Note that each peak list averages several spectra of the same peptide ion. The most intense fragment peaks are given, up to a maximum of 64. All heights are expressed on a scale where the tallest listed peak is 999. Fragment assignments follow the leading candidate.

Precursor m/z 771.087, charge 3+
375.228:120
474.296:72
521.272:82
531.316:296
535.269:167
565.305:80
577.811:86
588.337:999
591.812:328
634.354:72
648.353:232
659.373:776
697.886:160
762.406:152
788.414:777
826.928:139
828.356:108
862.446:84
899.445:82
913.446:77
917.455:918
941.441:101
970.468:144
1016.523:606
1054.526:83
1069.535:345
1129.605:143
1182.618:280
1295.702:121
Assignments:
* 375.23 = y3
* 474.30 = y4
* 531.32 = y5
* 588.34 = y6
* 659.37 = y7
* 788.41 = y8
* 917.46 = y9
* 1016.52 = y10
* 1129.61 = y11
* 565.31 = y11²⁺
* 913.45 = b8
* 970.47 = b9
* 1069.54 = b10
* 535.27 = b10²⁺
* 1182.62 = b11
* 591.81 = b11²⁺
* 1295.70 = b12
* 648.35 = b12²⁺
* 697.89 = b13²⁺
* 762.41 = b14²⁺
* 826.93 = b15²⁺
* 862.45 = b16²⁺
* 899.45 = y9-H2O
Proposed sequence: LKPWDMAAGVLIVEEAGGVVTR
Est. probability: 0.99
Also possible: none in contention
Modifications: none | Formula: C104H171N27O30S | Monoisotopic mass: 2310.2406 Da | Matched intensity: 93% | Backbone bonds with an ion: 12 of 21

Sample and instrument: The sample comes from Zea mays. The peptide ions were fragmented by CID.